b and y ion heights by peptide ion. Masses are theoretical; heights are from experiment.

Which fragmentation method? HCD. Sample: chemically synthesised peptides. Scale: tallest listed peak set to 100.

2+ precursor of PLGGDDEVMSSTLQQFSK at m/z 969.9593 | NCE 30
147.113/24.0 y1
211.144/49.4 b2
234.145/38.7 y2
268.166/30.9 b3
325.187/9.8 b4
381.213/47.8 y3
440.214/51.8 b5
509.272/32.8 y4
555.241/49.5 b6
637.330/36.7 y5
684.284/44.3 b7
750.414/25.7 y6
783.352/49.8 b8
851.462/20.5 y7
864.891/7.0 y16^2
914.392/22.2 b9
921.433/8.7 y17^2
938.494/38.8 y8
1001.424/8.7 b10
1025.526/77.9 y9
1088.456/6.9 b11
1156.567/100.0 y10
1255.635/34.9 y11
1302.588/8.4 b13
1384.678/17.7 y12
1430.647/6.6 b14
1499.705/19.3 y13
1728.775/25.7 y16

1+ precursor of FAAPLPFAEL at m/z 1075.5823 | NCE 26
219.113/1.0 b2
261.145/0.3 y2
290.150/2.2 b3
332.182/2.0 y3
387.203/4.5 b4
479.250/1.0 y4
500.287/9.6 b5
576.303/100.0 y5
597.340/4.1 b6
689.387/2.5 y6
744.408/9.2 b7
786.440/40.1 y7
815.445/10.7 b8
857.477/16.2 y8
928.514/0.3 y9
944.488/8.2 b9

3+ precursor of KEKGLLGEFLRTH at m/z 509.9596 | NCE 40
156.077/100.0 y1
207.116/1.9 y3^2
257.124/36.9 y2
258.145/24.6 b2
263.658/8.9 y4^2
278.676/2.6 b5^2
335.218/1.4 b6^2
337.193/35.4 y5^2
363.729/2.0 b7^2
386.240/9.5 b3
401.714/5.9 y6^2
413.226/49.9 y3
428.250/15.7 b8^2
430.225/13.5 y7^2
443.261/8.1 b4
486.767/6.9 y8^2
526.310/75.8 y4
543.309/1.3 y9^2
556.345/20.6 b5
571.819/2.0 y10^2
635.867/8.6 y11^2
636.377/8.0 b11^2
669.429/4.4 b6
673.378/80.5 y5
700.388/1.8 y12^2
726.451/3.9 b7
802.421/23.8 y6
855.493/5.2 b8
859.442/97.3 y7
972.526/26.6 y8
1085.610/3.8 y9
1142.632/14.2 y10

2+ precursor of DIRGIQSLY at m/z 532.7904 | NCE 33
182.081/82.2 y1
229.118/2.2 b2
278.166/0.7 b5^2
295.165/13.0 y2
342.195/7.7 b6^2
382.197/1.1 y3
385.219/8.8 b3
385.711/15.6 b7^2
442.241/3.1 b4
555.325/23.3 b5
683.383/38.8 b6
770.416/100.0 b7
836.462/3.8 y7
883.500/40.9 b8

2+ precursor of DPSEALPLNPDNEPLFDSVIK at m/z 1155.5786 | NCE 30
147.113/3.8 y1
213.087/6.6 b2
260.197/7.1 y2
300.119/7.2 b3
359.265/0.9 y3
429.162/17.4 b4
446.297/8.4 y4
500.199/100.0 b5
561.324/7.2 y5
613.283/72.9 b6
687.351/2.6 y12^2
708.393/8.3 y6
710.336/5.5 b7
744.372/4.2 y13^2
823.420/4.3 b8
849.441/15.3 y15^2
905.983/3.5 y16^2
918.529/39.1 y8
937.463/4.4 b9
1047.572/5.5 y9
1161.615/11.0 y10
1276.642/3.5 y11
1373.695/46.2 y12
1487.738/9.9 y13
1600.822/2.3 y14
1697.875/32.3 y15
1810.958/1.1 y16

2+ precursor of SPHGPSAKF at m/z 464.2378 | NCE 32
166.086/37.8 y1
185.092/13.3 b2
294.181/14.9 y2
322.151/15.9 b3
365.218/3.8 y3
372.195/100.0 y7^2
379.172/17.7 b4
381.698/8.5 b8^2
420.722/12.3 y8^2
549.303/15.1 y5
563.257/6.7 b6
606.325/42.8 y6
634.294/30.2 b7
743.383/29.7 y7
762.389/5.7 b8

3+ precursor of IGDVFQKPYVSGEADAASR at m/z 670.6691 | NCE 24
171.113/15.6 b2
175.119/4.1 y1
262.151/4.2 y2
286.140/47.3 b3
333.188/7.4 y3
385.208/30.1 b4
404.225/29.3 y4
432.196/14.8 y9^2
481.731/4.6 y10^2
519.252/32.6 y5
524.777/7.6 b9^2
532.277/11.9 b5
574.311/10.7 b10^2
590.289/62.4 y6
611.789/11.4 y12^2
617.827/7.8 b11^2
660.335/21.9 b6
675.836/38.0 y13^2
710.859/9.6 b13^2
719.332/15.0 y7
739.865/23.5 y14^2
746.378/5.9 b14^2
776.353/39.8 y8
788.430/10.6 b7
803.891/6.1 b15^2
813.400/100.0 y15^2
862.934/27.9 y16^2
863.385/79.8 y9
920.447/33.0 y17^2
948.958/59.3 y18^2
962.454/8.3 y10
1048.546/10.6 b9
1147.615/15.5 b10
1222.570/22.9 y12

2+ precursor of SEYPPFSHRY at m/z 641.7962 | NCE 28
182.081/0.5 y1
217.082/16.1 b2
338.182/0.9 y2
355.174/0.5 y5^2
380.145/5.0 b3
403.701/8.8 y6^2
452.227/100.0 y7^2
475.241/1.7 y3
477.198/1.7 b4
533.759/12.0 y8^2
551.259/0.3 b9^2
562.273/3.8 y4
574.251/0.2 b5
598.280/0.2 y9^2
709.342/3.0 y5
721.319/0.4 b6
806.394/29.6 y6
808.351/0.2 b7
903.447/38.6 y7
1066.510/5.0 y8

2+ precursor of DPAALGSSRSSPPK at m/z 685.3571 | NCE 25
213.087/2.5 b2
244.166/2.6 y2
284.124/6.8 b3
341.218/17.2 y3
355.161/14.2 b4
428.250/1.3 y4
468.245/9.6 b5
508.280/1.7 y10^2
525.267/3.1 b6
543.799/2.7 y11^2
563.778/1.5 b12^2
579.317/3.8 y12^2
612.299/2.3 b7
612.304/2.3 b13^2
627.844/100.0 y13^2
671.383/1.0 y6
758.416/1.8 y7
845.448/3.6 y8
855.432/0.9 b9
902.469/18.9 y9
942.464/1.6 b10
1015.553/9.9 y10
1029.496/16.0 b11
1086.590/3.6 y11
1126.549/0.6 b12
1157.627/1.1 y12

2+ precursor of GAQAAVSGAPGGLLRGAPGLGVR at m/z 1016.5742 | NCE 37
129.066/11.7 b2
175.119/98.5 y1
257.124/61.6 b3
328.162/71.9 b4
399.199/100.0 b5
498.267/24.4 b6
598.367/44.3 y6
660.399/54.9 y14^2
726.426/40.0 y8
1534.881/33.1 y17
1633.950/22.7 y18

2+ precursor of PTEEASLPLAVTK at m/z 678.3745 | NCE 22
147.113/24.8 y1
199.108/68.1 b2
248.160/48.0 y2
328.150/24.7 b3
347.229/17.4 y3
457.193/51.0 b4
528.230/63.7 b5
579.324/66.8 y11^2
628.403/100.0 y6
629.848/20.9 y12^2
728.346/28.1 b7
828.519/69.8 y8
899.556/31.1 y9
1028.599/30.9 y10
1157.641/37.2 y11